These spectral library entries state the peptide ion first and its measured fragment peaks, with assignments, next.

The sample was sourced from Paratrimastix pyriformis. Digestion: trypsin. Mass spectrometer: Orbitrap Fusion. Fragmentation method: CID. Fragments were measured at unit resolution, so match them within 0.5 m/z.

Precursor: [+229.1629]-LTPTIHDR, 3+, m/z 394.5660
388.67|10000 = precursor-H2O^3, 427.30|2959 = y3,
642.37|1410 = b4, 214.22|1345 = y3^2,
373.68|1311, 444.30|1306 = b2,
379.96|1129, 540.30|1113 = y4,
369.70|921 = y6^2, 624.45|841 = b4-H2O or y5-NH3,
290.21|816 = y2, 382.68|792,
298.74|768, 270.80|724 = y4^2,
175.17|566 = y1, 355.34|563,
755.49|537 = b5, 426.66|469,
504.32|425 = b7^2, 385.47|410,
389.69|325, 641.29|316 = y5,
446.78|315 = b6^2, 312.64|307,
376.45|304, 632.31|286,
513.41|269 = a3, 428.26|237 = y3 13C,
321.84|236, 495.46|203,
535.80|203, 400.55|202,
462.30|189, 257.23|177,
343.28|164 = b1, 276.80|157,
643.44|153 = b4 13C, 737.67|153,
598.34|144, 630.40|131,
541.38|129, 445.33|117 = b2 13C,
156.18|113, 613.34|113,
614.48|111, 631.32|110
Conf.: 99%